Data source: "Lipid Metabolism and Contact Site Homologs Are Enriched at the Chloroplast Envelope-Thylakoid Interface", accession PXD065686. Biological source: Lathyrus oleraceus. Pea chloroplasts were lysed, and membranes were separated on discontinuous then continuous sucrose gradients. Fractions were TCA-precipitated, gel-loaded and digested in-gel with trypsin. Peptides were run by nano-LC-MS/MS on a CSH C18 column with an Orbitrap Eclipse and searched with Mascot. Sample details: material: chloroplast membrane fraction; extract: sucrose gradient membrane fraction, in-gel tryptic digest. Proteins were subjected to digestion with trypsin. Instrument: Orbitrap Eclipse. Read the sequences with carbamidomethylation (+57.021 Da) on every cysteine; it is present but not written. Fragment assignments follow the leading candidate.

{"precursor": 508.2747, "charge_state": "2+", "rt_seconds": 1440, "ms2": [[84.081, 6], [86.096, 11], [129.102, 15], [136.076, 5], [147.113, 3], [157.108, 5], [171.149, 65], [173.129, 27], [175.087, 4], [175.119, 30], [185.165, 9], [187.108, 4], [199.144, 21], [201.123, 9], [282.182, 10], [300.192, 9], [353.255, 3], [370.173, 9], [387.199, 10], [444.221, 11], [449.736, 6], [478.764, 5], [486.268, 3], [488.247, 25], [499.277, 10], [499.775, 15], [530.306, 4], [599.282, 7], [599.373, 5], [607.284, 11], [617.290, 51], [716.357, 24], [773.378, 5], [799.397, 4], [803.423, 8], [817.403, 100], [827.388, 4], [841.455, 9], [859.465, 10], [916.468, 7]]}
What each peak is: 157.108 is y1-18 | 171.149 is a2 | 173.129 is VT-28 internal | 175.119 is y1 | 199.144 is b2 | 201.123 is VT internal | 282.182 is b3-18 | 300.192 is b3 | 370.173 is y3-17 | 387.199 is y3 | 449.736 is y8-18^2 | 488.247 is y4 | 599.282 is y5-18 | 617.290 is y5 | 716.357 is y6 | 799.397 is y7-18 | 817.403 is y7 | 916.468 is y8
Candidates, best first: {"VVTVETPDR": "99%"}
Precursor error: +0.3 ppm | Intensity explained: 72% | Cleavages seen: 7 of 8 | From protein: ATP-dependent zinc metalloprotease FTSH 7 (KIW84_011674, A0A9D5BFK3) | Location: 489-497 | Precursor neutral mass: 1014.535 Da | Residues the ladder does not order: P7-D8
Likely co-fragmented peptide: RPYIPVDR (2+, m/z 508.29): 486.268 is y4 | 530.306 is b4 | 841.455 is b7 | 859.465 is y7